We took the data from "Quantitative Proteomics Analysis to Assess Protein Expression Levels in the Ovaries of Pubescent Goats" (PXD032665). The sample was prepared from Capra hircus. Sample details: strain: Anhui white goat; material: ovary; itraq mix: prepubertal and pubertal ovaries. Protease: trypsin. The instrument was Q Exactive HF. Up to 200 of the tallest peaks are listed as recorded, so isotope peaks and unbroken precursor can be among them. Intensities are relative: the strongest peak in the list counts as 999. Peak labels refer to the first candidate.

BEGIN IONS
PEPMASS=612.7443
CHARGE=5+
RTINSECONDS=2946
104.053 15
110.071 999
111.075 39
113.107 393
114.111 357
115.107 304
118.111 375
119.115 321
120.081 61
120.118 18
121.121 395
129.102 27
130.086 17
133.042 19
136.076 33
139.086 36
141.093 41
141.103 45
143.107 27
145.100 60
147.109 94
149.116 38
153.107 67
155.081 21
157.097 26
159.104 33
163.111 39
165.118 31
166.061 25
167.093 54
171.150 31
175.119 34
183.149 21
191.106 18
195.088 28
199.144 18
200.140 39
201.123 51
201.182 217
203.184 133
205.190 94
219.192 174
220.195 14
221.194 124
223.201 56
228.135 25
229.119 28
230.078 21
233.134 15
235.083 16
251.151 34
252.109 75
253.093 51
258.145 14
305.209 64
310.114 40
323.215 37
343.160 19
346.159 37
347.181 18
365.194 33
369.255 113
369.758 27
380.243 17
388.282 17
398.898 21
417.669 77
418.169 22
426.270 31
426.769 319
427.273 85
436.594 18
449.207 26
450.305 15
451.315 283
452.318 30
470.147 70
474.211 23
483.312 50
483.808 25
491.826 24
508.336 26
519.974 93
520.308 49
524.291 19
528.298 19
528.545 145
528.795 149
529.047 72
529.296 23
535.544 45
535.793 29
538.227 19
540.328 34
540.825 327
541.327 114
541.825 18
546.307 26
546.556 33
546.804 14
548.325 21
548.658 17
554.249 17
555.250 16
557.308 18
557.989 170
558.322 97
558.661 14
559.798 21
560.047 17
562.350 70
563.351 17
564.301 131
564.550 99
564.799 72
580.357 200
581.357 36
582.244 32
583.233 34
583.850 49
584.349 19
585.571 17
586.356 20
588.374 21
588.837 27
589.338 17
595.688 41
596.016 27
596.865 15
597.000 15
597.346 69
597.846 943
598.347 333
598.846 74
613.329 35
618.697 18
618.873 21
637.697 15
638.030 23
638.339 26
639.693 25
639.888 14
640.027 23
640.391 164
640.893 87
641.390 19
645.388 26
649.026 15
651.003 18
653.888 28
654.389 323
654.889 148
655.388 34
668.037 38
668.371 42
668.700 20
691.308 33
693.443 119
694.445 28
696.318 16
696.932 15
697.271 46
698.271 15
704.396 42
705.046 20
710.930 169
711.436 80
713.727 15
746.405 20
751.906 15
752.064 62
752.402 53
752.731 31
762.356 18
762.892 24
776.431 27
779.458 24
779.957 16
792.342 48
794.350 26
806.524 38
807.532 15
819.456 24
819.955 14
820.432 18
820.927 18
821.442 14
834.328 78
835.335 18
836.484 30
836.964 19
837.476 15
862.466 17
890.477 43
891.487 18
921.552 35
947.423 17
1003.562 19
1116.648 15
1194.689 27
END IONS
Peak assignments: 451.315 = y1 +K(+304.21), 580.357 = y2 +E, 693.443 = y3 +L, 806.524 = y4 +L, 921.552 = y5 +D, 638.339 = y8 2+ +C(+57.02)GH, 751.906 = y10 2+ +NL, 820.432 = y11 2+ +H, 369.255 = b1 2+ +(+304.21)-K(+304.21), 426.769 = b2 2+ +D, 483.312 = b3 2+ +L, 540.825 = b4 2+ +D, 1194.689 = b5 +N, 597.846 = b5 2+, 654.389 = b6 2+ +I, 710.930 = b7 2+ +I, 779.458 = b8 2+ +H, 519.974 = b8 3+, 836.484 = b9 2+ +N, 557.989 = b9 3+, 595.688 = b10 3+ +L, 649.026 = b11 3+ +C(+57.02), 668.037 = b12 3+ +G, 713.727 = b13 3+ +H, 752.064 = b14 3+ +D, 562.350 = y2-H2O, 588.837 = b5-H2O 2+, 645.388 = b6-H2O 2+, 167.093 = GH-CO internal, 195.088 = GH internal, 200.140 = NI-CO internal, 201.123 = DL-CO internal, 228.135 = NI internal, 229.119 = DL internal, 230.078 = DN internal, 251.151 = IH internal, 252.109 = HN internal, 253.093 = HD internal, 310.114 = GHD internal, 343.160 = LDN internal, 365.194 = IHN internal, 110.071 = imm(H), 133.042 = imm(C(cam)), 305.209 = tag ion, 113.107 = reporter ion, 114.111 = reporter ion, 115.107 = reporter ion, 118.111 = reporter ion, 119.115 = reporter ion, 120.118 = reporter ion, 121.121 = reporter ion, 111.075 = imm(H) isotope, 369.758 = b1 2+ isotope, 427.273 = b2 2+ isotope, 452.318 = y1 isotope, 520.308 = b8 3+ isotope, 541.327 = b4 2+ isotope, 541.825 = b4 2+ 2nd isotope, 558.322 = b9 3+ isotope, 558.661 = b9 3+ 2nd isotope, 563.351 = y2-H2O isotope, 581.357 = y2 isotope, 589.338 = b5-H2O 2+ isotope, 598.347 = b5 2+ isotope, 598.846 = b5 2+ 2nd isotope, 654.889 = b6 2+ isotope, 655.388 = b6 2+ 2nd isotope, 668.371 = b12 3+ isotope, 668.700 = b12 3+ 2nd isotope, 694.445 = y3 isotope, 711.436 = b7 2+ isotope, 752.402 = b14 3+ isotope, 752.731 = b14 3+ 2nd isotope, 779.957 = b8 2+ isotope, 807.532 = y4 isotope, 820.927 = y11 2+ isotope
Sequence: (+304.21)-K(+304.21)DLDNIIHNLC(+57.02)GHDLLEK(+304.21) (0.99)
Mods: an iTRAQ 8-plex tag on the N-terminus, an iTRAQ 8-plex tag on K1, carbamidomethylation on C11 and an iTRAQ 8-plex tag on K18 | Formula: C113[13C]21H223N36[15N]3O39S | Explained intensity: 65% | Observed mass: 3058.685 Da